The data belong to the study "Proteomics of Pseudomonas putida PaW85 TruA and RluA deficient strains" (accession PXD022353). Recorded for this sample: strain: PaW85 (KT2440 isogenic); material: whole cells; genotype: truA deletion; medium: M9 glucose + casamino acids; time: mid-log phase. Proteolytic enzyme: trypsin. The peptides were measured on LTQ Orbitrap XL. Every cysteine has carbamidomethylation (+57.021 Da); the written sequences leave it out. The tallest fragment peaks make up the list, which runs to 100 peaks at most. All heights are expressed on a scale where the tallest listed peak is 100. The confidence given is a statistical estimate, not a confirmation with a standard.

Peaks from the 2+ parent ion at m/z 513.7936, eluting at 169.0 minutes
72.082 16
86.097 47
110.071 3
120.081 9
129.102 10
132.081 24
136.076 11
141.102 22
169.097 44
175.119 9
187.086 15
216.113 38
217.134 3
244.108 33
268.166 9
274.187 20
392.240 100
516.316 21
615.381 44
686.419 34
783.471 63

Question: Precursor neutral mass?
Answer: Mass (neutral) 1025.573 Da, computed as (m/z − 1.00728) × 2.

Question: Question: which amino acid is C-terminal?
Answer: Arginine, symbol R.

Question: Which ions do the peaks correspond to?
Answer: 175.119 [y1+ +R], 274.187 [y2+ +V], 516.316 [y4+ +LE], 615.381 [y5+ +V], 686.419 [y6+ +A], 783.471 [y7+ +P], 392.240 [y7++], 244.108 [b2+ +GW], 216.113 [a2+], 141.102 [int(PA-CO)], 169.097 [int(PA)], 268.166 [int(PAV)], 72.082 [imm. V], 86.097 [imm. L/I]

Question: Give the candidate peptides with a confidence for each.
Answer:
1. GWPAVLEVR	0.90

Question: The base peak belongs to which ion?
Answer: The peak at m/z 392.240 is the ion y7++, which here means the last 7 residues (PAVLEVR), charge 2+.

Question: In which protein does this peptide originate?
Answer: DNA ligase (ligA, Q88F25), residues 162 to 170.

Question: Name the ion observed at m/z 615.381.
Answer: The peak at m/z 615.381 is the ion y5+, which here means the last 5 residues (VLEVR), charge 1+.

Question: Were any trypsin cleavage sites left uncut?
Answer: Missed cleavages: none.